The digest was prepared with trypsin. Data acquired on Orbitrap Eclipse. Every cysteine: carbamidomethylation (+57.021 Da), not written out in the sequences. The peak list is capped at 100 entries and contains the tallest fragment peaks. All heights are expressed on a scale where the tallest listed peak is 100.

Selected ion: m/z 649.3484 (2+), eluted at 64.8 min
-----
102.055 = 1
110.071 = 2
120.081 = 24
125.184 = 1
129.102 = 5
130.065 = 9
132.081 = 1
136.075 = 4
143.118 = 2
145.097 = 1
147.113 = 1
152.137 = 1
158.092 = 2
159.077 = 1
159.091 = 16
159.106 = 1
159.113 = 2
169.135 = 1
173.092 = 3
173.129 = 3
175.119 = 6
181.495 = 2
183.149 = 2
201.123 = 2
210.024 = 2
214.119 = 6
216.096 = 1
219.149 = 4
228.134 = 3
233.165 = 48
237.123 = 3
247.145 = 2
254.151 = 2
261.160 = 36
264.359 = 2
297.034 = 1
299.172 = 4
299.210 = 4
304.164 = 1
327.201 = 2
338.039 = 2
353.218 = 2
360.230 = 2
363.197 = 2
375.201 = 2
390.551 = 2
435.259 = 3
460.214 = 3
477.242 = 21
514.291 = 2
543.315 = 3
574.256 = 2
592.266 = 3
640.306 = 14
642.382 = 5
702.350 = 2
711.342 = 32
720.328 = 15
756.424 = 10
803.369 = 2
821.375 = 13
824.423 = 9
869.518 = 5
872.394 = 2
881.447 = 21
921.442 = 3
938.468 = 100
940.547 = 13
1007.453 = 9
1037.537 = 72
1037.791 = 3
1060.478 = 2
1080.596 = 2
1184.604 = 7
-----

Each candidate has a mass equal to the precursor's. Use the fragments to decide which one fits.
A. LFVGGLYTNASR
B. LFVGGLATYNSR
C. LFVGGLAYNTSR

C, peptide LFVGGLAYNTSR.

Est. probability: 99%
Peak annotations: 175.12 -> y1 | 363.20 -> y3 | 477.24 -> y4 | 640.31 -> y5 | 711.34 -> y6 | 824.42 -> y7 | 881.45 -> y8 | 938.47 -> y9 | 1037.54 -> y10 | 1184.60 -> y11 | 261.16 -> b2 | 360.23 -> b3 | 158.09 -> y1-NH3 | 460.21 -> y4-NH3 | 921.44 -> y9-NH3 | 233.17 -> a2 | 214.12 -> int(VGG) | 216.10 -> int(NT) | 219.15 -> int(FV-CO) | 228.13 -> int(GGL) | 247.15 -> int(FV) | 299.17 -> int(GGLA) | 304.16 -> int(FVG) | 327.20 -> int(VGGL) | 120.08 -> imm(F) | 136.08 -> imm(Y)